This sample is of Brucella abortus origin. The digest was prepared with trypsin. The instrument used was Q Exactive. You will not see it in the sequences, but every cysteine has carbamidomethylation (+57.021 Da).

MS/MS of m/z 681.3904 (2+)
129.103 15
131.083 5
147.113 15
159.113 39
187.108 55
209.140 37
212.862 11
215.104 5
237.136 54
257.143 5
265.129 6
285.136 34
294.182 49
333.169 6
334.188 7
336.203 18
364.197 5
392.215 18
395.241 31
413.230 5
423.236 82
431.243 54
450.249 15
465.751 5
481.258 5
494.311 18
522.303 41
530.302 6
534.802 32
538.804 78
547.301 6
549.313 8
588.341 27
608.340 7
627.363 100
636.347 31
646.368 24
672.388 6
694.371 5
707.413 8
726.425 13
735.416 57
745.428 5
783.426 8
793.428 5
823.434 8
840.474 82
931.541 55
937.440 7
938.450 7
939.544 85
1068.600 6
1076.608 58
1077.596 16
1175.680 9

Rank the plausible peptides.
SVVHVNVPVHFK
Conf.: confident

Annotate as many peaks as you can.
129.103: y1-H2O
147.113: y1
159.113: a2
187.108: b2
209.140: VH-CO internal
237.136: VH internal
285.136: HF internal
294.182: y2
334.188: PVH internal
336.203: VVH internal
395.241: a4
413.230: y3-H2O
423.236: b4
431.243: y3
450.249: VHVN internal
481.258: PVHF internal
494.311: a5
522.303: b5
530.302: y4
534.802: b10(2+)
538.804: y9(2+)
588.341: y10(2+)
608.340: b11(2+)
627.363: y5
636.347: b6
672.388: prec-H2O(2+)
726.425: y6
735.416: b7
840.474: y7
931.541: b9
939.544: y8
1068.600: b10
1076.608: y9
1175.680: y10

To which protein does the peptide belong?
Large ribosomal subunit protein bL25 (rplY, Q57BY2), residues 101 to 112.